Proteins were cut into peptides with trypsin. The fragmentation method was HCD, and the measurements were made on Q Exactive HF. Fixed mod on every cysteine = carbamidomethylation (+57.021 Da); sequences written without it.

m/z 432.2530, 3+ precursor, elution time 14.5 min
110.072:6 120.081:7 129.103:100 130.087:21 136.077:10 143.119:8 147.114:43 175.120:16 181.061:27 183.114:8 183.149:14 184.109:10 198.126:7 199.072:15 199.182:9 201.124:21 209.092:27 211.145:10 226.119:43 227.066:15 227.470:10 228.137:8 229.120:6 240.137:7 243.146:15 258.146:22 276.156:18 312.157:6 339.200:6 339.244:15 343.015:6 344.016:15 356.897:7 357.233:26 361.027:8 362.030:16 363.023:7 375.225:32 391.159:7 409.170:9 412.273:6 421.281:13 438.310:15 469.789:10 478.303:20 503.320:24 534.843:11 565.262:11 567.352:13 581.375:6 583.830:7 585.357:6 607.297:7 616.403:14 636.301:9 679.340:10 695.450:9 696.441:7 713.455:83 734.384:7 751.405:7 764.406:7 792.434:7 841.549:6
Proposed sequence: (-17.03)-QDLNKPLKVEK
Conf.: almost certain
Lower-ranked matches: none
Modified residues: cyclisation to pyroglutamate on the N-terminus; Calculated mass: 1293.7293 Da; Intensity explained: 65%; Cleavages seen: 9 of 10; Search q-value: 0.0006; Neutral mass: 1293.737 Da; Order not fixed by the main ion series: Q1-D2
Interpreted peaks:
  129.103 y1-H2O+
  130.087 y1-NH3+
  147.114 y1+
  183.149 int PL-CO
  199.072 a2+
  201.124 int DL-CO
  211.145 int PL
  227.066 b2+
  228.137 int LN
  229.120 int DL
  243.146 int NK
  258.146 y2-H2O+
  276.156 y2+
  312.157 a3+
  356.897 y9+++
  357.233 y6++
  375.225 y3+
  412.273 y7-H2O++
  421.281 y7++
  438.310 int PLKV
  469.789 y8-NH3++
  478.303 y8++
  503.320 y4+
  534.843 y9++
  565.262 b5-NH3+
  567.352 int PLKVE
  616.403 y5+
  679.340 b6+
  695.450 y6-H2O+
  696.441 y6-NH3+
  713.455 y6+
  792.434 b7+
  841.549 y7+